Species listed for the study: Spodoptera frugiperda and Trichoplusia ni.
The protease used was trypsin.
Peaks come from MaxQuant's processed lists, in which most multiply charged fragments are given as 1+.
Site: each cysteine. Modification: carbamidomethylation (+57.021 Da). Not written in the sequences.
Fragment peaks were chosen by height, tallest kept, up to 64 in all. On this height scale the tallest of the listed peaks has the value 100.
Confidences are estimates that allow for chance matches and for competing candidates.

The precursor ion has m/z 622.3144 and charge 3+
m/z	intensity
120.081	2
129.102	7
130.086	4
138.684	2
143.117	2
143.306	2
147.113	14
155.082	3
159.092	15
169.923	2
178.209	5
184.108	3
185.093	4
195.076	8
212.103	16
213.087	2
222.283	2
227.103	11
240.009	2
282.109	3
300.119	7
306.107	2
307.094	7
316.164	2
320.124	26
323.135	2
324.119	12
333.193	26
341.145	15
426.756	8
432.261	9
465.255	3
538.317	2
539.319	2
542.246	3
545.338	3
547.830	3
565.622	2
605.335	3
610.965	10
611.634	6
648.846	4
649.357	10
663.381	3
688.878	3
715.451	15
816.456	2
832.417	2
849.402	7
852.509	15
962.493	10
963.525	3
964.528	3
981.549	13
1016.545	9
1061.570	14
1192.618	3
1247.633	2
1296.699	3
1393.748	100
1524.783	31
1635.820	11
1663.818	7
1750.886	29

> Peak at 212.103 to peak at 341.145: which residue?
The distance between the peaks is 129.042, which fits the residue mass of glutamate (E), 129.043.

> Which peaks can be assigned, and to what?
129.102: y1-H2O
130.086: y1-NH3
147.113: y1
159.092: immonium W
184.108: a2
185.093: internal-PS
195.076: b2-NH3
212.103: b2
227.103: internal-PE
282.109: internal-PSD-H2O
300.119: internal-PSD
316.164: y2-NH3
323.135: b3-H2O
324.119: b3-NH3
333.193: y2
341.145: b3
426.756: y7²⁺
432.261: y3
542.246: internal-PSDIE
605.335: y10²⁺
648.846: y11²⁺
715.451: y6
852.509: y7
964.528: y8-NH3
981.549: y8
1296.699: y11
1393.748: y12
1524.783: y13
1635.820: y14-H2O
1750.886: y15

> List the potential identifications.
1. NPEMPSDIEHGILVWK	99%